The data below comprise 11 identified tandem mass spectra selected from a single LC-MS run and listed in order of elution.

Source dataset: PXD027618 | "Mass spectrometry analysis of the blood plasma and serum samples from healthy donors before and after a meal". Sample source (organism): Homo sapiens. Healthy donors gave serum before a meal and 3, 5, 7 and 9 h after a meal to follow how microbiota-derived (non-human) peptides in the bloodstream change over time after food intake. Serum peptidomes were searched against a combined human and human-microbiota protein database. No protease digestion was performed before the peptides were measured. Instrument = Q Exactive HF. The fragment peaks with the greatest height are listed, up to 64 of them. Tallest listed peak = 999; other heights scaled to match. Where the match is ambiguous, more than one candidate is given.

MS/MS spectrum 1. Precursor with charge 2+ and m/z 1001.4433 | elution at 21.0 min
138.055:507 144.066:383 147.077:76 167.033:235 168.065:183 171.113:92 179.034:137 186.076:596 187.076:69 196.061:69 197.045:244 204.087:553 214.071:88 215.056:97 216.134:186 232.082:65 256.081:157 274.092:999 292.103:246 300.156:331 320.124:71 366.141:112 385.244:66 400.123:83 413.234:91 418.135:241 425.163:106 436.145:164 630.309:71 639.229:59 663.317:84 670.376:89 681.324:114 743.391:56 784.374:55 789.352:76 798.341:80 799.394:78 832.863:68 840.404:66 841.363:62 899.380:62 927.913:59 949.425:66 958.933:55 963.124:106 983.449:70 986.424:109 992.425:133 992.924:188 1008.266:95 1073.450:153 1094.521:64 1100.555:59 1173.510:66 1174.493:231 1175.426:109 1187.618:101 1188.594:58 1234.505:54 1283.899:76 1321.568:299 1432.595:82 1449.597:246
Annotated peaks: 147.077: a2, 320.124: b3-18, 425.163: b4, 663.317: b6-18, 681.324: b6, 789.352: y14^2+, 798.341: y7, 832.863: y15^2+, 899.380: y8, 949.425: y17-17^2+, 986.424: y9, 992.425: prec-18^2+, 992.924: prec-17^2+, 1073.450: y10, 1174.493: y11, 1321.568: y12, 1432.595: y13-17, 1449.597: y13
Proposed peptide: SSYSKQFTSSTSYNRGDS
Est. probability: 99%
Other possibilities: none
Intensity explained: 23%; Taxon: Homo sapiens; Measured neutral mass: 2000.872 Da; Order taken from the database: S1-Y3, S12-S18

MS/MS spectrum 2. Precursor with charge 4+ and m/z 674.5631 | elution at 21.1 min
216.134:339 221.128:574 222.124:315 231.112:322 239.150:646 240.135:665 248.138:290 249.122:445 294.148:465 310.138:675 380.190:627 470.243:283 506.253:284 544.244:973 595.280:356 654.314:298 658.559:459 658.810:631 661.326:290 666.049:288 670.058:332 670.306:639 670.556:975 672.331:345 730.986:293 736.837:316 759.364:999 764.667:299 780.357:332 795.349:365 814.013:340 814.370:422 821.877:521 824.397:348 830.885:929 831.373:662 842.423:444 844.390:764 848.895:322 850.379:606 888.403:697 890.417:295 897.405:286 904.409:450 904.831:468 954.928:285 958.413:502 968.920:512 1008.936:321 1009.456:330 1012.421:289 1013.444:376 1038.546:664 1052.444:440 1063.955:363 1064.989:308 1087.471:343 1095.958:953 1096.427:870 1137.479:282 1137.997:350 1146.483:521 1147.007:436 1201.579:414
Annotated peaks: 216.134: internal SK, 221.128: internal FT-28, 231.112: internal FT-18, 239.150: b2-18, 240.135: b2-17, 249.122: internal FT, 294.148: y2, 380.190: y6^2+, 544.244: y4, 654.314: y5-18, 658.559: prec-64^4+, 658.810: prec-64^4+ iso1, 661.326: b6-18, 670.058: prec-18^4+, 670.306: prec-17^4+, 670.556: prec-17^4+ iso1, 672.331: y5, 730.986: y19^3+, 736.837: b13^2+, 759.364: y6, 764.667: y20^3+, 780.357: b14^2+, 821.877: b15-18^2+, 824.397: y14-18^2+, 830.885: b15^2+, 831.373: b15^2+ iso1, 850.379: b8-17, 888.403: y7, 904.409: b16^2+, 958.413: y16^2+, 968.920: b17^2+, 1008.936: y17^2+, 1012.421: b18^2+, 1013.444: b9-17, 1052.444: y18^2+, 1087.471: y19-17^2+, 1095.958: y19^2+, 1137.479: y20-18^2+, 1137.997: y20-17^2+, 1146.483: y20^2+, 1201.579: b21^2+
Proposed peptide: KQFTSSTSYNRGDSTFESKSYKM[Oxidation]
Est. probability: 99%
Other possibilities: none
Intensity explained: 69%; Taxon: Homo sapiens; Measured neutral mass: 2694.223 Da; Order taken from the database: K1-F3, S8-D13, S20-Y21, K22-M23

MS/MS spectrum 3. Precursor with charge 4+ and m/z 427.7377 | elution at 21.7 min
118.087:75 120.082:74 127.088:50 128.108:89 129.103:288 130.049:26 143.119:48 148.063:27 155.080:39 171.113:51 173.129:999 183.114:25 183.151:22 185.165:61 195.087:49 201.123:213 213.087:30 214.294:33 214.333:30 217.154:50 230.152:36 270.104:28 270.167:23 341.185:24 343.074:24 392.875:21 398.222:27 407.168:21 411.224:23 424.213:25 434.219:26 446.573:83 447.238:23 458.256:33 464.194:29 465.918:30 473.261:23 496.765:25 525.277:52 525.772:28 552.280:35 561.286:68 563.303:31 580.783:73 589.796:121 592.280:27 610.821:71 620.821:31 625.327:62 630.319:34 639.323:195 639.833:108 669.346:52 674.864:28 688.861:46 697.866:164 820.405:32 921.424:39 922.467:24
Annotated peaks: 118.087: y1, 127.088: internal GP-28, 143.119: internal IG-28, 155.080: internal GP, 171.113: internal IG, 173.129: a2, 183.114: b2-18, 195.087: internal GH, 201.123: b2, 213.087: internal PD, 217.154: y2, 230.152: internal TK, 270.104: internal GPD, 407.168: internal PDGH, 446.573: y12^3+, 458.256: internal KEVT, 563.303: y10^2+, 620.821: y11^2+, 669.346: y12^2+, 688.861: y13-18^2+, 697.866: y13^2+
Proposed peptide: TVIGPDGHKEVTKEVV
Est. probability: 90%
Other possibilities: none
Intensity explained: 52%; Taxon: Homo sapiens; Measured neutral mass: 1706.922 Da; Order taken from the database: T1-V2, G7-E14

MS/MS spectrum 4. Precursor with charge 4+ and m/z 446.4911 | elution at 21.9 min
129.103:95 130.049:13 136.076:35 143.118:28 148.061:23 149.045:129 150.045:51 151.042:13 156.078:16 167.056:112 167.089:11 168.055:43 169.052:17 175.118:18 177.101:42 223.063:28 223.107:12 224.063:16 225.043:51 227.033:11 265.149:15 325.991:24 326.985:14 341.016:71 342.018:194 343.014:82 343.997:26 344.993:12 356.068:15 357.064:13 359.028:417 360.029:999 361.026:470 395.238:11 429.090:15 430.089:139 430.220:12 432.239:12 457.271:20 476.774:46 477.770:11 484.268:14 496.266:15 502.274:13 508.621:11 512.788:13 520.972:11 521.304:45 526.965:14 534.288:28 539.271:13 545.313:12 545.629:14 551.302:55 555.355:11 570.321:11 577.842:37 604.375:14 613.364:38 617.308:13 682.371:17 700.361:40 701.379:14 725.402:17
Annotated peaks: 130.049: y1-18, 136.076: imm(Y), 148.061: y1, 395.238: y7^2+, 476.774: y8^2+, 534.288: y9^2+, 551.302: y14^3+, 604.375: y5, 617.308: b5
Proposed peptide: MERLSVDYGKKSKLE
Est. probability: 90%
Other possibilities: none
Intensity explained: 6%; Measured neutral mass: 1781.935 Da; Order taken from the database: E2-S5, G9-K10, K11-L14

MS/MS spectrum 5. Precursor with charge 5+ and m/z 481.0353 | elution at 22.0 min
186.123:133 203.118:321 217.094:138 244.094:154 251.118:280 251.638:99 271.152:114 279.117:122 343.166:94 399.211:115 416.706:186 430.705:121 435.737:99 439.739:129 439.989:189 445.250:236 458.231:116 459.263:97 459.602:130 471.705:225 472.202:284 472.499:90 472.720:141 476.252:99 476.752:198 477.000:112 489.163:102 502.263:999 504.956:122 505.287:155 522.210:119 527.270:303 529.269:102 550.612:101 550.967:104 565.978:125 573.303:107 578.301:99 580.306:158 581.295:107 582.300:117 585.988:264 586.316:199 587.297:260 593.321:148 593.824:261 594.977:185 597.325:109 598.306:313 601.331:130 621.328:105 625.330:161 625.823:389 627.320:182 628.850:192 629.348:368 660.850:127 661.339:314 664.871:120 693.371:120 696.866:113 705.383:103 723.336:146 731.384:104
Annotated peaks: 251.118: a2, 251.638: y4^2+, 279.117: b2, 502.263: y4, 522.210: b4, 529.269: b13^3+, 580.306: y10^2+, 594.977: y15^3+, 601.331: y5, 627.320: y16^3+, 696.866: y12-17^2+, 705.383: y12^2+
Proposed peptide: FMQDPDEEHLKKSSQVPRTE
Est. probability: 90%
Other possibilities: none
Intensity explained: 23%; Taxon: Homo sapiens; Measured neutral mass: 2400.140 Da; Order taken from the database: F1-M2, Q3-D4, D6-E8, H9-L10, K11-S13, S14-Q15, P17-E20

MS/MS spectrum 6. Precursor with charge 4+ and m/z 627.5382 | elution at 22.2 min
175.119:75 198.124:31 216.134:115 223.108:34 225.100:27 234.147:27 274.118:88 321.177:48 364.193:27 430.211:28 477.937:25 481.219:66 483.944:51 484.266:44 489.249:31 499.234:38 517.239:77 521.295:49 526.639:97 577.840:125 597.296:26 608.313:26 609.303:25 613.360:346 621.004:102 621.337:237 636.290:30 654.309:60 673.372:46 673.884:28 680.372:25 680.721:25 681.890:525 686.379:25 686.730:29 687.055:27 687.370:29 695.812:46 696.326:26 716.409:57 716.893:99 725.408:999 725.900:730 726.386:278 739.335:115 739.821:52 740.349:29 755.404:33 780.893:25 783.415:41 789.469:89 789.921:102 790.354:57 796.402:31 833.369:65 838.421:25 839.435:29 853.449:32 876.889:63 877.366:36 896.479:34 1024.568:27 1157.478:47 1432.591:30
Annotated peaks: 216.134: y2-18, 223.108: a2, 234.147: y2, 321.177: y3, 489.249: b4-18, 597.296: y5, 654.309: b5, 695.812: y12^2+, 739.335: y13^2+, 833.369: y15^2+, 876.889: y16^2+
Proposed peptide: YSKQFTSSTSYNRGDSTFESKS
Est. probability: 90%
Other possibilities: none
Intensity explained: 11%; Taxon: Homo sapiens; Measured neutral mass: 2506.124 Da; Order taken from the database: Y1-F5, S8-T9, Y11-T17, F18-E19, K21-S22

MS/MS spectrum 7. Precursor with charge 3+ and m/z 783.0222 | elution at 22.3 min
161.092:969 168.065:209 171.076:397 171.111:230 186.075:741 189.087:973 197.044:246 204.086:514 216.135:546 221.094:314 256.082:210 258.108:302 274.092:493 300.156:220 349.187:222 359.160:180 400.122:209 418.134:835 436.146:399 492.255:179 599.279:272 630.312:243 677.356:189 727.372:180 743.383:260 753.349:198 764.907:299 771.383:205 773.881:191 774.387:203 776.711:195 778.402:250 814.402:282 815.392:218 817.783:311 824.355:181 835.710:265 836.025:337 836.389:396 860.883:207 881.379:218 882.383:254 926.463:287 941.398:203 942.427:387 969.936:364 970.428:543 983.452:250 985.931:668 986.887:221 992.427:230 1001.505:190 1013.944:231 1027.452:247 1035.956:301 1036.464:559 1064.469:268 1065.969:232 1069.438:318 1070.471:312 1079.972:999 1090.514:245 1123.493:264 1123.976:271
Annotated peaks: 161.092: a2, 171.076: b2-18, 189.087: b2, 221.094: y2, 258.108: b3-18, 349.187: y3, 359.160: b4-18, 599.279: y5, 727.372: y6, 814.402: y7, 815.392: y7 iso1, 860.883: y15^2+, 942.427: y16^2+, 985.931: y17^2+, 1027.452: y18-18^2+, 1036.464: y18^2+, 1069.438: b10, 1079.972: y19^2+, 1090.514: y9, 1123.493: y20^2+, 1123.976: y20^2+ iso1
Proposed peptide: TSSTSYNRGDSTFESKSYKMA
Est. probability: 99%
Other possibilities: none
Intensity explained: 40%; Taxon: Homo sapiens; Measured neutral mass: 2346.045 Da; Order taken from the database: N7-D10, S11-T12, F13-E14, S17-Y18, M20-A21

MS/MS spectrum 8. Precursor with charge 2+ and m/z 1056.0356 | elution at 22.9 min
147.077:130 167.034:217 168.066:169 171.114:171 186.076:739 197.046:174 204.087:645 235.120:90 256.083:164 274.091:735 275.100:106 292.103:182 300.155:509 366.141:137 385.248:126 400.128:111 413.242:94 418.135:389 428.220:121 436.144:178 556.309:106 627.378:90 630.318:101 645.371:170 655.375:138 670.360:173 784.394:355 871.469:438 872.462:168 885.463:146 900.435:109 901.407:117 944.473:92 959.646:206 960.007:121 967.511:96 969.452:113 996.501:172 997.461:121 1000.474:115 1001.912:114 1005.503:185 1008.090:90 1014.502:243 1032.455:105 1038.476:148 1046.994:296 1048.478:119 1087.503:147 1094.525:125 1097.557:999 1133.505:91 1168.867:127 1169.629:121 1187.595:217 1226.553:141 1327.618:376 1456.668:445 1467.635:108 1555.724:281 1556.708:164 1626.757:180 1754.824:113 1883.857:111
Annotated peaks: 300.155: internal AVE, 556.309: b5, 627.378: y5-18, 645.371: y5, 655.375: b6, 784.394: b7, 871.469: y7, 872.462: y7 iso1, 885.463: b8, 996.501: b17^2+, 997.461: b9-17, 1000.474: y8, 1014.502: b9, 1046.994: prec-18^2+, 1094.525: b10-17, 1097.557: y9, 1226.553: y10, 1327.618: y11, 1456.668: y12, 1555.724: y13, 1556.708: y13 iso1, 1626.757: y14, 1754.824: y15, 1883.857: y16
Proposed peptide: KVEQAVETEPEPELRQQT
Est. probability: 99%
Other possibilities: none
Intensity explained: 45%; Taxon: Homo sapiens; Measured neutral mass: 2110.057 Da; Order taken from the database: K1-V2, P12-E13, L14-Q17

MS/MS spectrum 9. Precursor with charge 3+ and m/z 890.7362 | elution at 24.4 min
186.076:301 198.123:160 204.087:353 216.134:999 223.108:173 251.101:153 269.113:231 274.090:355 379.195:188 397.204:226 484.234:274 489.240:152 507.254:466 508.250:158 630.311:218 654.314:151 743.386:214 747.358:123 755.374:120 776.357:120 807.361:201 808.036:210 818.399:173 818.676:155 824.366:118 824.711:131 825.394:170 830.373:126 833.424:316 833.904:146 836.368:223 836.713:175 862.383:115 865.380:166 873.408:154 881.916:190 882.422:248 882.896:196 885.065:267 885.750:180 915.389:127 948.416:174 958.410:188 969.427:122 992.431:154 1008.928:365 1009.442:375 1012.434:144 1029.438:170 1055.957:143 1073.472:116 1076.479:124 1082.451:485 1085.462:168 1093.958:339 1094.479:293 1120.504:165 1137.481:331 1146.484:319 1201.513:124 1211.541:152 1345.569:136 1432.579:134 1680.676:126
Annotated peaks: 198.123: internal SK-18, 216.134: internal SK, 223.108: a2, 251.101: b2, 269.113: y2, 379.195: b3, 397.204: y3, 484.234: y4, 489.240: b4-18, 507.254: b4, 508.250: b4 iso1, 654.314: b5, 755.374: b6, 807.361: y21^3+, 824.366: b7-18, 825.394: b7-17, 836.368: y22^3+, 836.713: y22^3+ iso1, 862.383: y15-18^2+, 885.065: prec-17^3+, 948.416: y8, 958.410: y17^2+, 1008.928: y18^2+, 1009.442: y18^2+ iso1, 1012.434: b9-18, 1029.438: b18^2+, 1073.472: y19-18^2+, 1082.451: y19^2+, 1085.462: b19-17^2+, 1093.958: b19^2+, 1120.504: y10, 1137.481: b20^2+, 1146.484: y20^2+, 1201.513: b21^2+
Proposed peptide: YSKQFTSSTSYNRGDSTFESKSY
Est. probability: 99%
Other possibilities: none
Intensity explained: 59%; Taxon: Homo sapiens; Measured neutral mass: 2669.187 Da; Order taken from the database: S7-R13, G14-D15, S16-F18, S22-Y23

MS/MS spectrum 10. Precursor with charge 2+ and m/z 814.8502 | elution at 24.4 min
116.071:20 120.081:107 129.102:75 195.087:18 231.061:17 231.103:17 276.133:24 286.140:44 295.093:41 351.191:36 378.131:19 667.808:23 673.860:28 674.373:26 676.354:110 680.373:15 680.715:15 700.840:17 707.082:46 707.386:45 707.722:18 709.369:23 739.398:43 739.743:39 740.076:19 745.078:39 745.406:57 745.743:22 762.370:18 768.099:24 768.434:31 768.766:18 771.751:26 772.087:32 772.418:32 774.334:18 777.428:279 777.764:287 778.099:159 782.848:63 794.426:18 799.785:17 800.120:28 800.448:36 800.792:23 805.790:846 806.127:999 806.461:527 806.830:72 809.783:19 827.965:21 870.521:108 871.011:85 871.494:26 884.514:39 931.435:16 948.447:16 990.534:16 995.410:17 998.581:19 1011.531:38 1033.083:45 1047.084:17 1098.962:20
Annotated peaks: 120.081: imm(F), 231.061: b2, 295.093: y2, 378.131: b3, 667.808: b10^2+, 762.370: b6, 782.848: prec-64^2+, 931.435: b7-17, 948.447: b7, 995.410: y7
Proposed peptide: DDFQKKWQEEM[Oxidation]E
Est. probability: 90%
Other possibilities: none
Intensity explained: 7%; Taxon: Homo sapiens; Measured neutral mass: 1627.686 Da; Order taken from the database: Q4-K5, Q8-E10, M11-E12

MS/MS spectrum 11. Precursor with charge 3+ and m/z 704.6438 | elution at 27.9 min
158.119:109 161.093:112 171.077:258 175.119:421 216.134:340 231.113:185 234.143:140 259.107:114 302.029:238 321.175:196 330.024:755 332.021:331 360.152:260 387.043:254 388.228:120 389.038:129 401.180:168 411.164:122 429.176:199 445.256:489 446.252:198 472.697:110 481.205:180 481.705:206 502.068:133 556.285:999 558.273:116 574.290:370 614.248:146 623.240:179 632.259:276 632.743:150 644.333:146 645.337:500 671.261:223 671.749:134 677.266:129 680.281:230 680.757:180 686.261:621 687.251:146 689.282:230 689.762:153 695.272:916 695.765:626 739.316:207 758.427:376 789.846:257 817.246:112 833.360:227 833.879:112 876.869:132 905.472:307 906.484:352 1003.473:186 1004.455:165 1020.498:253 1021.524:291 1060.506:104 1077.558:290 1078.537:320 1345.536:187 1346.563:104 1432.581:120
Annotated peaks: 161.093: y3^2+, 216.134: y2-18, 231.113: a2, 234.143: y2, 259.107: b2, 321.175: y3, 360.152: b3, 429.176: b4-18, 739.316: y13^2+, 789.846: y14^2+, 833.360: y15^2+, 876.869: y16^2+
Proposed peptide: [Gln->pyro-Glu]-QFTSSTSYNRGDSTFESKS
Est. probability: 90%
Other possibilities: none
Intensity explained: 15%; Taxon: Homo sapiens; Measured neutral mass: 2110.910 Da; Order taken from the database: Q1-F2, S7-E16, K18-S19